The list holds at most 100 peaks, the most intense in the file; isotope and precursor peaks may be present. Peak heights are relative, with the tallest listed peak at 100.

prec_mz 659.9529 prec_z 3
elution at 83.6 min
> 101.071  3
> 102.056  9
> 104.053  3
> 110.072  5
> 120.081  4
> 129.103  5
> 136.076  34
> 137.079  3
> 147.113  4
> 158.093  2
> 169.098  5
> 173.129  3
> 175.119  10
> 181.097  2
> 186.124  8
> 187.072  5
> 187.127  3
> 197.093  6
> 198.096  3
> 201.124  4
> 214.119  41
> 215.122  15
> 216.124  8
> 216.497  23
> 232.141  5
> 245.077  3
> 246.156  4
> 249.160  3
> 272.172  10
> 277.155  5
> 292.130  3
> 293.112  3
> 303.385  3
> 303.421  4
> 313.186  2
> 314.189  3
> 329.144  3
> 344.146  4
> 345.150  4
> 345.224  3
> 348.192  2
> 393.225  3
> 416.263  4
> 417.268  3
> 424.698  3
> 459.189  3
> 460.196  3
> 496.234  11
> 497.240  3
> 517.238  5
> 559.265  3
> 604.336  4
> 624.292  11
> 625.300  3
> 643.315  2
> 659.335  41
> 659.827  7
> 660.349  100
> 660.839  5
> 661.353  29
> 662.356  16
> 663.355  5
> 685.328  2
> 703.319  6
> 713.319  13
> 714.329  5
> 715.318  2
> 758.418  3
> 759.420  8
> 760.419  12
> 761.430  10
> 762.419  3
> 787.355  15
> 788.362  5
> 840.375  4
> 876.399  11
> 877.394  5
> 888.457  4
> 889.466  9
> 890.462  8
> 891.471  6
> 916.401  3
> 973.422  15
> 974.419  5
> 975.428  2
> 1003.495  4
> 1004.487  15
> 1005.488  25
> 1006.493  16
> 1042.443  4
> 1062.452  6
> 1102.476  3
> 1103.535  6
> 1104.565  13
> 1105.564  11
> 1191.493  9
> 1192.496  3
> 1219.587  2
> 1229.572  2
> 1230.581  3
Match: SGGRPEEYEGEYQCFAR [0.99]
Molecular formula: C84H120N24O30S | Calculated mass: 1976.8323 Da | Precursor mass error: +2.3 ppm | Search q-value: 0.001 | Protein: Neurofascin (NFASC, O94856) | Species: Homo sapiens
Identified fragments:
* 175.12 = y1
* 246.16 = y2
* 393.23 = y3
* 496.23 = y4
* 624.29 = y5
* 787.36 = y6
* 916.40 = y7
* 973.42 = y8
* 713.32 = b7
* 1062.45 = b10
* 1191.49 = b11
* 158.09 = y1-NH3
* 685.33 = a7
* 101.07 = Q immonium
* 102.06 = E immonium
* 120.08 = F immonium
* 136.08 = Y immonium
* 137.08 = Y immonium isotope
* 497.24 = y4 isotope
* 625.30 = y5 isotope
* 788.36 = y6 isotope
* 974.42 = y8 isotope
* 975.43 = y8 2nd isotope
* 1192.50 = b11 isotope

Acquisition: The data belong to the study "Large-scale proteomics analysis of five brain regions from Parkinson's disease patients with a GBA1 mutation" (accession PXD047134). Taxon: Homo sapiens. Experimental condition: material: brain tissue; clinical group: idiopathic Parkinson's disease. Enzyme: trypsin. Recorded with HCD fragmentation (instrument: Q Exactive HF).